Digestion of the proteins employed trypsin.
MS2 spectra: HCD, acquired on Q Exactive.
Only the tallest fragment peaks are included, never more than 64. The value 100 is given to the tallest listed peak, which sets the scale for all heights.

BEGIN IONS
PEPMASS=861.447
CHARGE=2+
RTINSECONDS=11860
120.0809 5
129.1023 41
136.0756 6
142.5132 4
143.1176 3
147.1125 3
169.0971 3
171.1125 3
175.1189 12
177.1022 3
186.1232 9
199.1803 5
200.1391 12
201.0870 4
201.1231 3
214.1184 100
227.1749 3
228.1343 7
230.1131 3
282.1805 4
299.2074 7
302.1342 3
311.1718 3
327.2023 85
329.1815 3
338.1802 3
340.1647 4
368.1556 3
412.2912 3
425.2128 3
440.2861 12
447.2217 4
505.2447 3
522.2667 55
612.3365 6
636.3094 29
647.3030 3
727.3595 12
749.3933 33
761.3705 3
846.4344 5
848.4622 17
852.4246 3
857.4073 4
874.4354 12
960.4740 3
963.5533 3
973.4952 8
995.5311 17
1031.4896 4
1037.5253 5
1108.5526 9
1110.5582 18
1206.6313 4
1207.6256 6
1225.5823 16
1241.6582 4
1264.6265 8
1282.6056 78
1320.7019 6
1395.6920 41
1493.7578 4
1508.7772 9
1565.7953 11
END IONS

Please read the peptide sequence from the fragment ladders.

The neutral mass calculated from the precursor m/z 861.447 and charge 2+ is 1720.879 Da.

y ladder from the C-terminus, baseline water + proton = 19.018:
y1 175.1189: +156.1011 = R
y2 338.1802: +163.0613 = Y
y3 425.2128: +87.0326 = S
y4 522.2667: +97.0539 = P
y5 636.3094: +114.0427 = N
y6 749.3933: +113.0839 = L/I
y7 848.4622: +99.0689 = V
y8 995.5311: +147.0689 = F
y9 1110.5582: +115.0271 = D
y10 1225.5823: +115.0241 = D
y11 1282.6056: +57.0233 = G
y12 1395.6920: +113.0864 = L/I
y13 1508.7772: +113.0852 = L/I
y14 1565.7953: +57.0181 = G
From the last y ion to the intact peptide (MH+): 156.09 = V with the terminal +57.02

b series (read from the N-terminus; start 1.007, a proton):
b2 214.1184: +213.1111 = a gap that could be G + R, or N + V
b3 327.2023: +113.0839 = L/I
b4 440.2861: +113.0838 = L/I
b6 612.3365: +172.0504 = a gap that could be D + G
b7 727.3595: +115.0230 = D
b8 874.4354: +147.0759 = F
b9 973.4952: +99.0598 = V

Matched peptide: [Carbamidomethyl]-VGLLGDDFVLNPSYR. Calculated mass: 1720.878 Da. Telling L from I takes more than these masses.

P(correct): 90%
Assigned peaks: 214.1184 b2; 327.2023 b3; 1282.6056 y11; 522.2667 y4; 1395.6920 y12; 129.1023 a1; 749.3933 y6; 636.3094 y5; 1110.5582 y9; 848.4622 y7; 995.5311 y8; 1225.5823 y10; 727.3595 b7; 200.1391 internal LN-CO; 440.2861 b4; 175.1189 y1; 874.4354 b8; 1565.7953 y14; 1508.7772 y13; 186.1232 a2; 973.4952 b9; 299.2074 a3; 228.1343 internal LN; 136.0756 Y immonium; 612.3365 b6; 199.1803 internal LL-CO; 846.4344 a8; 120.0809 F immonium; 338.1802 y2; 412.2912 a4; 505.2447 y4-NH3; 425.2128 y3; 143.1176 internal GL-CO; 227.1749 internal LL; 171.1125 internal GL